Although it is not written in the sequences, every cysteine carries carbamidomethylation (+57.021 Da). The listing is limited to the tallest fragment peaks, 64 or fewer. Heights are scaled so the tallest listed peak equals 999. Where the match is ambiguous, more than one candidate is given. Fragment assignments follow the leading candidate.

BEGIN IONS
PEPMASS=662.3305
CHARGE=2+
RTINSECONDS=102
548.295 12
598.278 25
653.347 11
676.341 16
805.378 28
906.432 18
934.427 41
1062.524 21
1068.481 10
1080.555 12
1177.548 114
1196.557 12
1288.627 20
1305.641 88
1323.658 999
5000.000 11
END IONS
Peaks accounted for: y8 = 1068.481, b5 = 676.341, b6 = 805.378, b7 = 934.427, b8 = 1062.524, b9 = 1177.548, a7 = 906.432, precursor = 1323.658
Rank 1: VRYEQEEKDK [99%]
Modifications: none
Calculated monoisotopic mass: 1322.6466 Da
Mass error: -0.1 ppm
Intensity explained: 87%
Observed mass: 1322.646 Da

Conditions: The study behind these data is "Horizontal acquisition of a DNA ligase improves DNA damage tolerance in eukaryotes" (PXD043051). The sample was obtained from Adineta vaga. Conditions of this sample: material: whole animal soluble protein extract. Digested with trypsin. The instrument in this experiment was timsTOF Pro.